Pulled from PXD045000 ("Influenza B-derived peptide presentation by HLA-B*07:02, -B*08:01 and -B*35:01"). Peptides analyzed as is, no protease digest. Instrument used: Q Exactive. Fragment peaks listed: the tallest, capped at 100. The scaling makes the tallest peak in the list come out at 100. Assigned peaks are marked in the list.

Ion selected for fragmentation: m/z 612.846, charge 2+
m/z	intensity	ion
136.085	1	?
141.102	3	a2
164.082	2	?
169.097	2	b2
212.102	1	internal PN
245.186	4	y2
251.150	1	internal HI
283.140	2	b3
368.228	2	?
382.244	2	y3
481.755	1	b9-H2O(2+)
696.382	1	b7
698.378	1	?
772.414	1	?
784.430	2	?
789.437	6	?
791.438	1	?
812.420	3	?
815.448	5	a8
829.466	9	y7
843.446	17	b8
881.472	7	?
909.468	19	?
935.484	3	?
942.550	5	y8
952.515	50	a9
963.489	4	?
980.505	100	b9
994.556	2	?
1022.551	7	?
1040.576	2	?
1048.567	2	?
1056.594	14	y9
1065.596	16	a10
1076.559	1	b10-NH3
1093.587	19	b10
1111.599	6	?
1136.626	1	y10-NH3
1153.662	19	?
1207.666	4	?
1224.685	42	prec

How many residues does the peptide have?
It has 11 residues.

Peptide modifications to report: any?
None.

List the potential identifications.
1. APNLGRSFHIL [firm]

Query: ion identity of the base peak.
At m/z 980.505: b9, corresponding to the first 9 residues (APNLGRSFH), charge 1+.

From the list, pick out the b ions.
b2, b3, b7, b8, b9 and b10.